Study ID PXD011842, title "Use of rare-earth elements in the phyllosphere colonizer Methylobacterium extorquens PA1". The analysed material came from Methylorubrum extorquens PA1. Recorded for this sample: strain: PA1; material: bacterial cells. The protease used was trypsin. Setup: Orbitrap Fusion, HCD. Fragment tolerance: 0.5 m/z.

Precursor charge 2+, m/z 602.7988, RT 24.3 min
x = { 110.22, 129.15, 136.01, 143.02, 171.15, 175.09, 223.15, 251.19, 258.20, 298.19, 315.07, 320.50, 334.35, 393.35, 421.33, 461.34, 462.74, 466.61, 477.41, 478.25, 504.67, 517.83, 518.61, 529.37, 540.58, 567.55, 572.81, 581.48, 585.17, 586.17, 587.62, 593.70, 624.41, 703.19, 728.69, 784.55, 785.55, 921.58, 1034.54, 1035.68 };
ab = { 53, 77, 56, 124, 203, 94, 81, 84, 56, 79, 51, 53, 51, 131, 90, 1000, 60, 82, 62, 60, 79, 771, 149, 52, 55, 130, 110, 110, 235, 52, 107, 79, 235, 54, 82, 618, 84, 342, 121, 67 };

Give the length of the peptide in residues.
The peptide has 11 residues.

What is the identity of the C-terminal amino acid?
Arginine, R.

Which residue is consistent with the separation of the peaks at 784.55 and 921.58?
Taking the difference yields 137.03, in agreement with histidine (H), residue mass 137.06.

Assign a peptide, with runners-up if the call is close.
- AVLHC[Carbamidomethyl]FSSGAR [very high]

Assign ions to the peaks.
y8²⁺ at 461.34; y9²⁺ at 517.83; y7 at 784.55; y8 at 921.58; y6 at 624.41; b2 at 171.15; a4 at 393.35; y10²⁺ at 567.55; a2 at 143.02; y9 at 1034.54; b5 at 581.48; y1 at 175.09; b4 at 421.33; y7 M+1 at 785.55; b6 at 728.69; y9 M+1 at 1035.68; y5 at 477.41; Imm-H at 110.22